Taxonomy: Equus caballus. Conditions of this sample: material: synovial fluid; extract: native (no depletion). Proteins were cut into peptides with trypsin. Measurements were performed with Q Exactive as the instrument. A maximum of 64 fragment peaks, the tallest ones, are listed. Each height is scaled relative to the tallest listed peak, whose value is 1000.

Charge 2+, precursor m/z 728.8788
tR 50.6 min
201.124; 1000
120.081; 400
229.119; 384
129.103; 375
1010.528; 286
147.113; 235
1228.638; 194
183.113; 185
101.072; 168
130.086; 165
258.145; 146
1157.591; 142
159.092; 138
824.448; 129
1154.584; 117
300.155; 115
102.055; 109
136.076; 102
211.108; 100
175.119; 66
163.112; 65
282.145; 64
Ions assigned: 101.07: Q immonium, 102.06: a(1), 120.08: F immonium, 129.10: y(1)-H2O, 130.09: y(1)-NH3, 147.11: y(1), 159.09: W immonium, 201.12: a(2), 211.11: b(2)-H2O, 229.12: b(2), 258.15: y(2)-NH3, 282.15: b(3)-H2O, 300.16: b(3), 824.45: y(7), 1010.53: y(8), 1157.59: y(9), 1228.64: y(10)
Peptide call: EVAFWTELLAQK and a sodium ion in place of a proton (+21.982 Da), position not fixed by the fragments, 40%
Precursor neutral mass: 1455.743 Da